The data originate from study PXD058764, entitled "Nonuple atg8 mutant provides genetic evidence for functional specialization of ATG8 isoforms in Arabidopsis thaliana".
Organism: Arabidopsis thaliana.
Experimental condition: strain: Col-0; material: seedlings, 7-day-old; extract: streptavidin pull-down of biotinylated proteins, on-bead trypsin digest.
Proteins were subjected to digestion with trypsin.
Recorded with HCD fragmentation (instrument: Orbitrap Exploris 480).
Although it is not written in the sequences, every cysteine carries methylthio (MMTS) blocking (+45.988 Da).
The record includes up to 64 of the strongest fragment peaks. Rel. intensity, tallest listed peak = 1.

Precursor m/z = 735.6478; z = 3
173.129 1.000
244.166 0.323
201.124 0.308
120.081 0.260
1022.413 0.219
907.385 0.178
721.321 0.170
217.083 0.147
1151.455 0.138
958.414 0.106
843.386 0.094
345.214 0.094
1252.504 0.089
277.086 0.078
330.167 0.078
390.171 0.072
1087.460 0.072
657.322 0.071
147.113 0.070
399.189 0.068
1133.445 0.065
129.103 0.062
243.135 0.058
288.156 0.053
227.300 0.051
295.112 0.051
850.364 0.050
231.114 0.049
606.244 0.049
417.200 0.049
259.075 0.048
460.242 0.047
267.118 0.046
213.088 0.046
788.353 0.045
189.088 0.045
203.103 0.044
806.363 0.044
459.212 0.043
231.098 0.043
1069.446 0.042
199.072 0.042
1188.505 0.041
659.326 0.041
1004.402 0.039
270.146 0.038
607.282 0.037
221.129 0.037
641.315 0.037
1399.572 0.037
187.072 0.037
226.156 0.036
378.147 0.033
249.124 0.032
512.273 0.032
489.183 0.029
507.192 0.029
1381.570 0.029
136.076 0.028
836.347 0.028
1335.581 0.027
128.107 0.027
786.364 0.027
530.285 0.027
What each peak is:
120.081	Imm-F
129.103	y1-H2O
147.113	y1
173.129	a2
187.072	internal GE
189.088	internal SE-CO
199.072	internal SE-H2O
201.124	b2
203.103	internal TE-CO
213.088	internal TE-H2O
217.083	internal SE
221.129	internal FT-CO
226.156	y2-H2O
231.098	internal TE
231.114	internal FT-H2O
243.135	internal EL
244.166	y2
249.124	internal FT
259.075	internal EM[Oxidation]-H2O
267.118	internal M[Oxidation]F-CO
270.146	b3-H2O
277.086	internal EM[Oxidation]
288.156	b3
295.112	internal M[Oxidation]F
330.167	internal LSE
345.214	y3
390.171	internal LEM[Oxidation]
399.189	b4-H2O
417.200	b4
459.212	internal SELE
460.242	y4
512.273	b5-H2O
530.285	b5
607.282	y5
641.315	b6-H2O
657.322	y6-CH4SO
659.326	b6
721.321	y6
786.364	y7-CH4SO
788.353	b7-H2O
806.363	b7
843.386	y8-CH4SO
850.364	y7
907.385	y8
958.414	y9-CH4SO
1004.402	y9-H2O
1022.413	y9
1087.460	y10-CH4SO
1133.445	y10-H2O
1151.455	y10
1188.505	y11-CH4SO
1252.504	y11
1335.581	y12-CH4SO
1381.570	y12-H2O
1399.572	y12
Proposed sequence: SLSELEM[Oxidation]FTEDGENM[Oxidation]DTPK (0.99)
Modified residues: oxidation on M7 and oxidation on M15; Error: +3.6 ppm; Intensity explained: 94%; Measured neutral mass: 2203.922 Da